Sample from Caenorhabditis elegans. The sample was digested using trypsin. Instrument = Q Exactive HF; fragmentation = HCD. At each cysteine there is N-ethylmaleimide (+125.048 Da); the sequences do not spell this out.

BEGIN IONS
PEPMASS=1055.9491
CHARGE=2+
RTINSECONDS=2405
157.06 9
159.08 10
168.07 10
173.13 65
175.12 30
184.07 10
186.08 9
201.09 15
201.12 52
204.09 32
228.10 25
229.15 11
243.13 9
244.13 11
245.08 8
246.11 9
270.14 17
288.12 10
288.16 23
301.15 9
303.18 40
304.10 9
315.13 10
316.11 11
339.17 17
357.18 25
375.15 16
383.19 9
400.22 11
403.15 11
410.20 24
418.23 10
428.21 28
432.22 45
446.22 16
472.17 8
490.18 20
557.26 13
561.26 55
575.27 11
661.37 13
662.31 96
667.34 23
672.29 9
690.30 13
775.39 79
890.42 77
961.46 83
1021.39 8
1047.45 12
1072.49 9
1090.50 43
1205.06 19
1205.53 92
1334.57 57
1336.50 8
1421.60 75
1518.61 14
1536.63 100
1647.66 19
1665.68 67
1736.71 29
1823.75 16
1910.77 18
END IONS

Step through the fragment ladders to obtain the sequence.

From precursor m/z 1055.9491 and charge 2+, the neutral mass comes to 2109.884 Da.

y ladder, starting at 19.018 for water plus a proton, read from the C-terminus:
y1 175.12: +156.10 = R
y2 303.18: +128.06 = Q
y3 432.22: +129.04 = E
y4 561.26: +129.04 = E
y5 662.31: +101.05 = T
y6 775.39: +113.08 = L/I
y7 890.42: +115.03 = D
y8 961.46: +71.04 = A
y9 1090.50: +129.04 = E
y10 1205.53: +115.03 = D
y11 1334.57: +129.04 = E
y12 1421.60: +87.03 = S
y13 1536.63: +115.03 = D
y14 1665.68: +129.05 = E
y15 1736.71: +71.03 = A
y16 1823.75: +87.04 = S
y17 1910.77: +87.02 = S
Gap from the last y ion to MH+: 200.12 = possibly L/I + S, or T + V (order not shown)

Start at 1.007 (a proton) and follow the b series from the N-terminus:
b2 201.12: +200.11 = possibly L/I + S, or T + V (order not shown)
b3 288.16: +87.04 = S
b5 446.22: +158.06 = possibly A + S, or G + T (order not shown)
b6 575.27: +129.05 = E
b7 690.30: +115.03 = D
b 1021.39: +331.09 = an open gap
b 1336.50: +315.11 = possibly E + W (order not shown)

That gives <gap 200.11>SSAEDSEDEADLTEEQR; these steps do not settle the rest. Any L could be I.

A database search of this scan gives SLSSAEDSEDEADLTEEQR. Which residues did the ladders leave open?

The gap of 200.11 is SL, calculated 200.116.
Whole peptide: calculated 2109.882 Da, measured 2109.884.

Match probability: 99%
Peak labels: 159.08 [int. SA]; 173.13 [a2]; 175.12 [y1]; 201.09 [int. AE]; 201.12 [b2]; 228.10 [int. SSA-H2O]; 245.08 [int. ED]; 246.11 [int. SSA]; 270.14 [b3-H2O]; 288.12 [int. SAE]; 288.16 [b3]; 303.18 [y2]; 316.11 [int. AED]; 357.18 [b4-H2O]; 375.15 [int. SSAE]; 403.15 [int. SAED]; 418.23 [a5]; 428.21 [b5-H2O]; 432.22 [y3]; 446.22 [b5]; 557.26 [b6-H2O]; 561.26 [y4]; 575.27 [b6]; 662.31 [y5]; 672.29 [b7-H2O]; 690.30 [b7]; 775.39 [y6]; 890.42 [y7]; 961.46 [y8]; 1021.39 [b10]; 1072.49 [y9-H2O]; 1090.50 [y9]; 1205.53 [y10]; 1334.57 [y11]; 1336.50 [b13]; 1421.60 [y12]; 1518.61 [y13-H2O]; 1536.63 [y13]; 1647.66 [y14-H2O]; 1665.68 [y14]; 1736.71 [y15]; 1823.75 [y16]; 1910.77 [y17]